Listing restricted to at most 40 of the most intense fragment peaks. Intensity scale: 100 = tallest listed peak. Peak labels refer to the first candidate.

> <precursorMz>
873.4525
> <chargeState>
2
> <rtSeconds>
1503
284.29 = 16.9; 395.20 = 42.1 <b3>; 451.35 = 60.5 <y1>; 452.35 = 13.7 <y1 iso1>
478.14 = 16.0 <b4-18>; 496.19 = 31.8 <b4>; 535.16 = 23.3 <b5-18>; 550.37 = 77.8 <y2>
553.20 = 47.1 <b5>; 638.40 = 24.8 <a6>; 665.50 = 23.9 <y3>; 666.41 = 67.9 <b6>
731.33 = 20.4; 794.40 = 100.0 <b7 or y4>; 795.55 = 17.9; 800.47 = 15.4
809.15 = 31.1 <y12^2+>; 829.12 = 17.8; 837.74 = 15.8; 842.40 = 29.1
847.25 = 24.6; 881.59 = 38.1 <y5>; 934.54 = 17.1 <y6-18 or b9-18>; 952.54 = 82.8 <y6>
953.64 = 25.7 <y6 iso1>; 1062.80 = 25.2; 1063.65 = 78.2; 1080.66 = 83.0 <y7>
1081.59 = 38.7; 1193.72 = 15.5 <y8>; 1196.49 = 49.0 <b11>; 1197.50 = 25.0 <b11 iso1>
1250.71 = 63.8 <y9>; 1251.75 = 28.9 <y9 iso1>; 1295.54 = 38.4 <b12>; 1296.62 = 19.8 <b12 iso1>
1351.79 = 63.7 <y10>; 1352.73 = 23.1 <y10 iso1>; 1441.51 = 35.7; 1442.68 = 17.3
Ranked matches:
#1 (+42.01)-SHQTGIQASEDVK(+304.21)	confident
PTMs: acetylation on the N-terminus and an iTRAQ 8-plex tag on K13; Formula: C66[13C]7H120N21[15N]O27; Calculated monoisotopic mass: 1744.8898 Da; Precursor mass error: +0.3 ppm; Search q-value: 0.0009; Protein match: Twinfilin-1 (Twf1, Q5RJR2); Location: 2-14; Order not fixed by the main ion series: H2-Q3, S9-E10

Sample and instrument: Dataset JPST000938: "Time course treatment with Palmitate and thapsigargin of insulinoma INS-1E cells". Source species: Rattus rattus. Recorded for this sample: material: INS-1E insulinoma cells; strain: INS-1E. Proteolysis: trypsin. Measured on LTQ Orbitrap Velos (CID). The fragment scans are low resolution (about ±0.5 m/z).